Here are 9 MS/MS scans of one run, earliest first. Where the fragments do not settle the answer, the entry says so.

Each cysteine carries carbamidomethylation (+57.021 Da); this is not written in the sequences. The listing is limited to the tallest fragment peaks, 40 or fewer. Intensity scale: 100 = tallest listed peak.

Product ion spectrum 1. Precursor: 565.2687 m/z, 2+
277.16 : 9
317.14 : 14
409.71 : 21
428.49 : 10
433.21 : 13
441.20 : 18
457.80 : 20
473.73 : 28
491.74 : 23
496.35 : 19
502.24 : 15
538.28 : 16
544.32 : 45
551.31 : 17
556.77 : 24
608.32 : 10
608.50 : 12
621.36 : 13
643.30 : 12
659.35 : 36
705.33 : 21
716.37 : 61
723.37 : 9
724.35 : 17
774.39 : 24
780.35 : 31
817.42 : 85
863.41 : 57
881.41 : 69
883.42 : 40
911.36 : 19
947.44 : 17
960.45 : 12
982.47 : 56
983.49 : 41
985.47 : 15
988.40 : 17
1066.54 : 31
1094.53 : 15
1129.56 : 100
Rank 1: FTTGDAM[Oxidation]SKR (90%)
Calculated mass: 1128.5234 Da
Peak labels: 608.32 = y5; 780.35 = y7; 881.41 = y8; 982.47 = y9; 491.74 = y9^2; 544.32 = y5-CH4SO; 659.35 = y6-CH4SO; 705.33 = y6-H2O; 716.37 = y7-CH4SO; 817.42 = y8-CH4SO; 863.41 = y8-H2O; 556.77 = prec-NH3^2

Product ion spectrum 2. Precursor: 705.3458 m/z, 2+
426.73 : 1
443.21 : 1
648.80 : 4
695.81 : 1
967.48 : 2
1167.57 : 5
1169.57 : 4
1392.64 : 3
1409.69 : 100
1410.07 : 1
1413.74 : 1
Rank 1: IEEADCKNKFR (90%)
Calculated mass: 1408.6769 Da
Peak labels: 426.73 = y6^2; 967.48 = y7; 1167.57 = y9; 648.80 = y10^2; 443.21 = b4; 1409.69 = prec

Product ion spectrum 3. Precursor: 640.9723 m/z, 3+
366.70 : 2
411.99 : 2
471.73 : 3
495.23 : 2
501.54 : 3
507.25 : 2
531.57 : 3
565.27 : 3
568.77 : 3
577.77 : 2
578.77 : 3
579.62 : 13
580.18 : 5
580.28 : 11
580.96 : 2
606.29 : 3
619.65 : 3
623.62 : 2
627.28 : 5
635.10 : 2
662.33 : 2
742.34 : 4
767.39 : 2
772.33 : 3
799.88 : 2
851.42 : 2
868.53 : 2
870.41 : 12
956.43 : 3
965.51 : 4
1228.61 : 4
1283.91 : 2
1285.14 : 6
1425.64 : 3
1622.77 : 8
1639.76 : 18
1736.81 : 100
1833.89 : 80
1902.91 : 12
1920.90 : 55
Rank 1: SPPGVCSRDPTPEQTHR (90%)
Calculated mass: 1919.8908 Da
Peak labels: 767.39 = y6; 662.33 = y11^2; 742.34 = y12^2; 1639.76 = y14; 1736.81 = y15; 1833.89 = y16; 956.43 = b9; 577.77 = b11^2; 1622.77 = y14-NH3; 568.77 = b11-H2O^2; 1920.90 = prec

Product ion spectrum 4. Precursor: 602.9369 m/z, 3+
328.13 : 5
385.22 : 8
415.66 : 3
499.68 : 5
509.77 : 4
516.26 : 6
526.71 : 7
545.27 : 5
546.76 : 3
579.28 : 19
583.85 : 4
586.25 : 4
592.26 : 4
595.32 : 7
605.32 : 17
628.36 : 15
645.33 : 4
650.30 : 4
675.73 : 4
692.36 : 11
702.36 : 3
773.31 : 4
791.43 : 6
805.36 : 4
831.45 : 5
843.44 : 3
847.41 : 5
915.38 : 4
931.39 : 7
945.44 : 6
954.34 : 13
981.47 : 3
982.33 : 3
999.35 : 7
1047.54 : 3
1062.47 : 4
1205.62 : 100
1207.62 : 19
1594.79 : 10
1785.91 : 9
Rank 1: CHTCQNGGTVILM[Oxidation]DGK (60%)
Peak labels: 579.28 = y5; 692.36 = y6; 791.43 = y7; 628.36 = y6-CH4SO; 999.35 = b9-NH3; 499.68 = b9-H2O^2

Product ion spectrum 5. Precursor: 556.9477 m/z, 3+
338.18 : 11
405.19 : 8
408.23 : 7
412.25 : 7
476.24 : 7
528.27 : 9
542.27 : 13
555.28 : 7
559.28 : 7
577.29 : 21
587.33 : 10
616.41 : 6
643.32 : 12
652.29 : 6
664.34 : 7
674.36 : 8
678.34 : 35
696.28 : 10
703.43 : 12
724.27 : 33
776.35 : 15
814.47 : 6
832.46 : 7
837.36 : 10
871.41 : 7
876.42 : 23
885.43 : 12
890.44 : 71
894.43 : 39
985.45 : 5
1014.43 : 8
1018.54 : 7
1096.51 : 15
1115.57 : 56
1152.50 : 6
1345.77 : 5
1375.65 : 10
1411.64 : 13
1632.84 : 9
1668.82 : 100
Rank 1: YCRDEIESVKELK (90%)
Calculated mass: 1667.8189 Da
Peak labels: 616.41 = y5; 703.43 = y6; 724.27 = b5; 837.36 = b6; 1152.50 = b9; 814.47 = y7-H2O; 408.23 = y7-NH3^2; 696.28 = a5

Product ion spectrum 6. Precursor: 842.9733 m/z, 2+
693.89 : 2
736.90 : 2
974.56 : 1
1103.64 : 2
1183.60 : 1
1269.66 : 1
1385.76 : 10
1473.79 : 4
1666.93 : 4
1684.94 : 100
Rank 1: VLSPADKTNVKAAWGK (60%)
Peak labels: 974.56 = y9; 1385.76 = y13; 736.90 = y14^2; 1684.94 = prec

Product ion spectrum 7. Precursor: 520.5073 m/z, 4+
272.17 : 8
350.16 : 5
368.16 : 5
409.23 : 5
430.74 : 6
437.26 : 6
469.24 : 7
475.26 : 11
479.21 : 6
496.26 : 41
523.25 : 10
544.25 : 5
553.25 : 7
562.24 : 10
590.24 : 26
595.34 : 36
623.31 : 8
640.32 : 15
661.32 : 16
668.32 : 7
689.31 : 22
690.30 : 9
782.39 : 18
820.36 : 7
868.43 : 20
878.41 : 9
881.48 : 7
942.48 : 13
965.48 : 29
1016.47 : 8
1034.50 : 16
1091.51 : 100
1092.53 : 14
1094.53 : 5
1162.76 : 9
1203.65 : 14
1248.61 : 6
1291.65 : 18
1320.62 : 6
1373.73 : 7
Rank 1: KYHEMVGVIFSDTFSYR (45%)
Peak labels: 689.31 = b5; 1291.65 = b11

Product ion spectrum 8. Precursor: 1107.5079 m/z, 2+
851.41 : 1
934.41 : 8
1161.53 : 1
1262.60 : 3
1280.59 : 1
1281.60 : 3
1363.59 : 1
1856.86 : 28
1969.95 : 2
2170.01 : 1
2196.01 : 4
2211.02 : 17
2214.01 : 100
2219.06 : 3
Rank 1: EDIPPADLSDQVPDTESETR (90%)
Calculated mass: 2212.9972 Da
Peak labels: 934.41 = y8; 1161.53 = y10; 1363.59 = y12; 1856.86 = y17; 1969.95 = y18; 851.41 = b8; 1280.59 = b12; 1262.60 = b12-H2O; 2214.01 = prec

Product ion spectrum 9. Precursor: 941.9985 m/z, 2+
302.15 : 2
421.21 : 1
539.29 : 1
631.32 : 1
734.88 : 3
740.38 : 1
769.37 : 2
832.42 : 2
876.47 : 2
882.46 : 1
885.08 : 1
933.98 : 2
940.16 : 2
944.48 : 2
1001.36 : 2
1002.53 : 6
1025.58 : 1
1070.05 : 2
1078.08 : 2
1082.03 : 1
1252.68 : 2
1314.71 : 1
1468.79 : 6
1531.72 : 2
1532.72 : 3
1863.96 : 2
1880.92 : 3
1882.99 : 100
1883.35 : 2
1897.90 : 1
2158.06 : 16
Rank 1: MAVISEHLGLSWAELAR (90%)
Calculated mass: 1881.9771 Da
Peak labels: 832.42 = y7; 1002.53 = y9; 1252.68 = y11; 734.88 = y13^2; 876.47 = y16^2; 302.15 = b3; 631.32 = b6; 1882.99 = prec

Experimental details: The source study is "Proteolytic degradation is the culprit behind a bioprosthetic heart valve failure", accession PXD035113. The sample is from Homo sapiens. The study asks which factors drive structural valve deterioration of bioprosthetic heart valves fixed with ethylene glycol diglycidyl ether (EGDE) instead of glutaraldehyde. Proteomes of EGDE-treated bioprosthetic valves explanted because of structural valve deterioration were compared with native aortic valves excised for calcific aortic valve disease. Leaflet tissue homogenised in T-PER with protease inhibitors, acetone precipitation, urea, DTT/iodoacetamide, trypsin digestion, C18 ZipTip desalting; nanoUHPLC C18 (Bruker Fifteen column), timsTOF Pro DDA-PASEF, positive mode. Digestion enzyme: trypsin.